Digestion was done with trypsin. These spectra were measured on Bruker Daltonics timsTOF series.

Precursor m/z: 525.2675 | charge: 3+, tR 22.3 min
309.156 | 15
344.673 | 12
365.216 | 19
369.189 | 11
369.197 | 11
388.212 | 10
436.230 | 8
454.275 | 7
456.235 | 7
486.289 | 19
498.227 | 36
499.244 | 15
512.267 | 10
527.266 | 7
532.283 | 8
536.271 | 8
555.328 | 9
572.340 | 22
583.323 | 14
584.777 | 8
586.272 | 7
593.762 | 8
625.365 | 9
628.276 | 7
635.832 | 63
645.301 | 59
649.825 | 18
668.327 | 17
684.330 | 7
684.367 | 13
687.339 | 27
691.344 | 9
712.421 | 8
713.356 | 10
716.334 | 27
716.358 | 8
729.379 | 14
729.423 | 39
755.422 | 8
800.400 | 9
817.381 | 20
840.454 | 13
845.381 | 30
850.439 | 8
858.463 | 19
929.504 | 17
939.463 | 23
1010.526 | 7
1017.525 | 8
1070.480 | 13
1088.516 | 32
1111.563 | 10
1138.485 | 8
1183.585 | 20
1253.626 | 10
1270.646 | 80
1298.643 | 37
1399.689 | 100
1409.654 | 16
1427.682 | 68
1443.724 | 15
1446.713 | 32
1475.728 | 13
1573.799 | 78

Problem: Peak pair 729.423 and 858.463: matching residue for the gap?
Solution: The two peaks differ by 129.040; this matches glutamate (E), residue mass 129.043.

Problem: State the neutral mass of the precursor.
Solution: Take the m/z, subtract 1.00728, multiply what remains by 3, and you get 1572.781 Da.

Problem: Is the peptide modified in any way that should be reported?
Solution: Modifications to report: none.

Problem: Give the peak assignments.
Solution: 486.289 is y4, 729.423 is y6 +SR, 365.216 is y6(2+), 858.463 is y7 +E, 929.504 is y8 +A, 369.189 is b3 +PRD, 498.227 is b4 +E, 645.301 is b5 +F, 716.334 is b6 +A, 845.381 is b7 +E, 1088.516 is b9 +SR, 1298.643 is b11 +PL, 649.825 is b11(2+), 1427.682 is b12 +E, 625.365 is y5-17, 840.454 is y7-18, 628.276 is b5-17, 1070.480 is b9-18, 584.777 is b10-17(2+), 1409.654 is b12-18, 817.381 is a7, 1270.646 is a11, 1399.689 is a12, 1573.799 is parent, 454.275 is int(SRPL)

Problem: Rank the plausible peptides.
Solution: {"PRDEFAESRPLEK": 0.99}

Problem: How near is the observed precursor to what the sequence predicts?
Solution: Since the calculated m/z is 525.2705, the error works out to -5.7 ppm.